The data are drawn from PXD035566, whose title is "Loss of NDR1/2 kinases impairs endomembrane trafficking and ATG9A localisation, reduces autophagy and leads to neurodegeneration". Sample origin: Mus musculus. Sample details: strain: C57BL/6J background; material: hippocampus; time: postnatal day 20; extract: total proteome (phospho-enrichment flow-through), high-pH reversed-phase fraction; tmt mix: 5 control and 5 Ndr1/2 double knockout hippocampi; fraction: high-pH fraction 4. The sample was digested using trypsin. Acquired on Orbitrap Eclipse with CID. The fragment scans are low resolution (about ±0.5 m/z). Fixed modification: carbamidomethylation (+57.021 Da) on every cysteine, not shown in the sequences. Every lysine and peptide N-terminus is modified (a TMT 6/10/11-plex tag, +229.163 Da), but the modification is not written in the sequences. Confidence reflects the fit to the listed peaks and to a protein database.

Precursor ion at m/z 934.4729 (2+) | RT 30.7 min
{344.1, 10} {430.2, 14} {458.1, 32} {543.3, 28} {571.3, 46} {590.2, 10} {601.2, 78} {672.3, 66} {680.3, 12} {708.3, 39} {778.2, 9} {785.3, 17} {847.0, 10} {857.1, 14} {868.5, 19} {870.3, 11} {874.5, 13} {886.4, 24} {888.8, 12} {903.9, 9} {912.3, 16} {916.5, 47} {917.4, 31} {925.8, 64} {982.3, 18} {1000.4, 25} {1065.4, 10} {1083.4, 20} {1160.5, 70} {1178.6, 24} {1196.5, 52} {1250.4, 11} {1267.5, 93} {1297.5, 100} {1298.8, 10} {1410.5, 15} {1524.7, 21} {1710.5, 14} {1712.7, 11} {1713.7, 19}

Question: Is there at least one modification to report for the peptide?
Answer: No, none.

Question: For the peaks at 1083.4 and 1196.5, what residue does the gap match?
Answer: Gap: 113.1 | Match: leucine or isoleucine (L/I) | Residue mass: 113.1

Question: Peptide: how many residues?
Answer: Residue count: 15.

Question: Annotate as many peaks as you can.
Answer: b1 344.1 | a2 430.2 | b2 458.1 | a3 543.3 | b3 571.3 | y6 601.2 | y7 672.3 | a4 680.3 | b4 708.3 | y8 785.3 | b5 or y9-18 868.5 | y9 886.4 | precursor-18(2+) 925.8 | b6 982.3 | y10 1000.4 | b7-18 1065.4 | b7 1083.4 | y11 1160.5 | b8-18 1178.6 | b8 1196.5 | b9-17 1250.4 | b9 1267.5 | y12 1297.5 | y13 1410.5 | y14 1524.7

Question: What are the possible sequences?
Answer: NNIHCNTIAPNAGSR, 99%

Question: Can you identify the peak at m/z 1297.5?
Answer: That's y12 at m/z 1297.5, in other words the last 12 residues (HCNTIAPNAGSR), charge 1+.